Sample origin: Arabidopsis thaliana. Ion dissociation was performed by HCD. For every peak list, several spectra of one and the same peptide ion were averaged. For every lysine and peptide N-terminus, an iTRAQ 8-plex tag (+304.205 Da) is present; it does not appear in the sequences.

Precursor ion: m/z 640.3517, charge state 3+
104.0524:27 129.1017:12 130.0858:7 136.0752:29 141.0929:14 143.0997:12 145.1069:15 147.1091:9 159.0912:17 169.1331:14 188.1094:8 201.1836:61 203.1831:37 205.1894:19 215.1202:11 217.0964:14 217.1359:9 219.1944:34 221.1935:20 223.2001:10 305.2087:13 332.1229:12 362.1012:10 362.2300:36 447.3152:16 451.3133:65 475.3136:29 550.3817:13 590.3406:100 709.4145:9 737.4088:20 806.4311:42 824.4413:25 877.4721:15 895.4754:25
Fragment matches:
ion	m/z
immonium M	104.05
intact tag	305.21
internal-MDD	362.10
b1	362.23
a2	447.32
y1	451.31
b2	475.31
y2	550.38
b3	590.34
a4	709.41
b4	737.41
b5-H2O	806.43
b5	824.44
b6-H2O	877.47
b6	895.48
First choice: GLDFSALMDDVK, 99%
Monoisotopic mass: 1918.0331 Da
Protein: Aspartate aminotransferase, mitochondrial (ASP1, P46643)
Location: 186-197
Order not fixed by the main ion series: L7-D10